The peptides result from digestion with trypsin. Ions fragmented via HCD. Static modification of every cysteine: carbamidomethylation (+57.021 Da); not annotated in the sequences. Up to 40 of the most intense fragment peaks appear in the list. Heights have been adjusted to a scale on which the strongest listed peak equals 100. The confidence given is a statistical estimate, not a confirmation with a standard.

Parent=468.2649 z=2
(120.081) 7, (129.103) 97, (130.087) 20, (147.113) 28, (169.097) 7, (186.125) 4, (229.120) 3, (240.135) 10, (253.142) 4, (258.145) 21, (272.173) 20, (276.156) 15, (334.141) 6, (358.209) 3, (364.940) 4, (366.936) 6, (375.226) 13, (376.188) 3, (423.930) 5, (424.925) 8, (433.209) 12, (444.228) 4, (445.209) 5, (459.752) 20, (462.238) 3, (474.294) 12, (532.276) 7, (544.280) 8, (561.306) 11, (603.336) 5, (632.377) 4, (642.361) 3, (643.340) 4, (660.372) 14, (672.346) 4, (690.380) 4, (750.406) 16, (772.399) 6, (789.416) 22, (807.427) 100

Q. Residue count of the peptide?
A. 8 residues.

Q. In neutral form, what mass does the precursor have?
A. Result 934.515 Da; calc: (m/z − 1.00728) × 2.

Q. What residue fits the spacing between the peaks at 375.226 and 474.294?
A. With a residue mass of 99.068, valine (V) matches the gap of 99.068.

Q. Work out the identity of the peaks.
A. [(147.113, "y1"), (276.156, "y2"), (375.226, "y3"), (474.294, "y4"), (603.336, "y5"), (750.406, "y6"), (807.427, "y7"), (186.125, "b2"), (462.238, "b4"), (561.306, "b5"), (660.372, "b6"), (789.416, "b7"), (129.103, "y1-H2O"), (130.087, "y1-NH3"), (258.145, "y2-H2O"), (169.097, "b2-NH3"), (444.228, "b4-H2O"), (445.209, "b4-NH3"), (544.280, "b5-NH3"), (642.361, "b6-H2O"), (632.377, "a6"), (459.752, "parent-NH3++"), (229.120, "internal EV"), (334.141, "internal GFE"), (376.188, "internal FEV"), (433.209, "internal GFEV"), (120.081, "immonium F")]

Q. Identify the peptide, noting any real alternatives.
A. KGFEVVEK
Confidence: 0.99

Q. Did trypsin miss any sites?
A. The count is 1, after K1.

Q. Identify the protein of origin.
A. Calcium-activated chloride channel regulator 2 (CLCA2, Q9UQC9), residues 398 to 405.